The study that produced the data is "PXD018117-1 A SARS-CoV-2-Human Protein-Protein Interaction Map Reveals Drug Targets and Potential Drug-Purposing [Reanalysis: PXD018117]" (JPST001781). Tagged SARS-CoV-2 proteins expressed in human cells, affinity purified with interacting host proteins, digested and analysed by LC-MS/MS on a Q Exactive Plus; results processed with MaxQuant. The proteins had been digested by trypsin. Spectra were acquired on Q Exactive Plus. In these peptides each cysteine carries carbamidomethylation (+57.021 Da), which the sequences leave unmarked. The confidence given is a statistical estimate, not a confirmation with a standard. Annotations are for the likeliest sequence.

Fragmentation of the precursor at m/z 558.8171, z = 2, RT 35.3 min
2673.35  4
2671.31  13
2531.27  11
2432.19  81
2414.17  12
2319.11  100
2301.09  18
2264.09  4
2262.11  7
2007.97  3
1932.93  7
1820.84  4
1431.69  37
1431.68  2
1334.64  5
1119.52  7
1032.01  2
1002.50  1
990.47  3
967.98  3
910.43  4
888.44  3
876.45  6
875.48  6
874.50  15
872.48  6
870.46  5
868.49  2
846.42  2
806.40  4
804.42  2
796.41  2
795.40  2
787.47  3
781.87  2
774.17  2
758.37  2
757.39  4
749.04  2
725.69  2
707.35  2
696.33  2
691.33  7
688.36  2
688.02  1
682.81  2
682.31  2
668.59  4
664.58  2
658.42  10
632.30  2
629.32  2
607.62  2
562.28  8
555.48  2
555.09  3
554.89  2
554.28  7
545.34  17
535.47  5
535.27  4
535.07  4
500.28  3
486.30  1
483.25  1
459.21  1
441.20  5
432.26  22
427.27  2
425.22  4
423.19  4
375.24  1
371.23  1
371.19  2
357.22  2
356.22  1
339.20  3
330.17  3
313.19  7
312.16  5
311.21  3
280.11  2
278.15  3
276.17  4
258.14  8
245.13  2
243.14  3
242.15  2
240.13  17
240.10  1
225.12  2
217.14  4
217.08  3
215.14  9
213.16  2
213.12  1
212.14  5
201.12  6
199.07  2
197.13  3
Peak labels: 215.14 [a2], 225.12 [b2-H2O], 243.14 [b2], 276.17 [y2], 312.16 [b3-H2O], 330.17 [b3], 375.24 [y3], 432.26 [y4], 441.20 [b4-H2O], 459.21 [b4], 545.34 [y5], 554.28 [b5-H2O], 658.42 [y6], 787.47 [y7], 874.50 [y8]
Candidate: ELSELIGVTR
Certainty: 99%
Modified residues: none
Precursor error: +0.9 ppm
Intensity explained: 17%
Precursor neutral mass: 1115.620 Da
Order not fixed by the main ion series: E1-L2, T9-R10
Further peaks fit a co-eluting peptide: VGTVIGSNKLEQMPSKEDAIEHFMK, charge 5, m/z 558.49; its peaks: 258.14 [b3], 278.15 [y2], 425.22 [y3], 562.28 [y4], 691.33 [y5], 990.47 [y8], 1119.52 [y9], 1334.64 [y11], 1431.69 [y12], 1932.93 [y16], 2319.11 [y20], 2432.19 [y21], 2531.27 [y22]